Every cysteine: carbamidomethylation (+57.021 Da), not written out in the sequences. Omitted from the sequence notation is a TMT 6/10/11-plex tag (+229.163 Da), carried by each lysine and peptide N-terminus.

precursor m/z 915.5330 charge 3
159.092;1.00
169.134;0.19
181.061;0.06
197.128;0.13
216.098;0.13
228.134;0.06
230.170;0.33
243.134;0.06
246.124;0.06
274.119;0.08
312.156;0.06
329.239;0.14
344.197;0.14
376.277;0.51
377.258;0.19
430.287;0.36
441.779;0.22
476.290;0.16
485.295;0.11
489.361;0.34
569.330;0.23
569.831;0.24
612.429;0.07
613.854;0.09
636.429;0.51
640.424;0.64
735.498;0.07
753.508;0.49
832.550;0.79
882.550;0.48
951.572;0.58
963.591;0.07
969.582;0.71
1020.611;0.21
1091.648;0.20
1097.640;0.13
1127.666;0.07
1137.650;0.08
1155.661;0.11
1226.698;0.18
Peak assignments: imm W at 159.092, internal PV-CO at 169.134, internal PV at 197.128, internal SQ at 216.098, internal QV at 228.134, cleaved tag at 230.170, internal LE at 243.134, internal SW-CO at 246.124, internal SW at 274.119, b1 at 329.239, internal PVF at 344.197, y1 at 376.277, b2 at 430.287, y2 at 489.361, a4 at 612.429, y3 at 636.429, b4 at 640.424, y4 at 735.498, b5 at 753.508, y5 at 832.550, b6 at 882.550, b7-H2O at 951.572, y6 at 963.591, b7 at 969.582, y7 at 1020.611, y8 at 1091.648, a8 at 1127.666, b8-H2O at 1137.650, b8 at 1155.661, b9 at 1226.698
Proposed sequence: VTPLLESWALSQVAGMPVFLK (very high, 99%)
PTMs: only the fixed ones | Formula: C124[13C]8H212N26[15N]2O32S | Theoretical neutral mass: 2743.5752 Da | Intensity explained: 86% | Bonds covered: 16 of 20 | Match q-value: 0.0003 | Protein: Serine dehydratase-like (Sdsl, A0A6N3IN21) | Location: 17-37 | Species: Rattus norvegicus | Observed mass: 2743.577 Da

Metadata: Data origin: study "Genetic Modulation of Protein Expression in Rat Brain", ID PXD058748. Organism(s): Rattus norvegicus. Conditions of this sample: material: whole brain. The sample was digested using trypsin. Instrument = Orbitrap Fusion; fragmentation = HCD.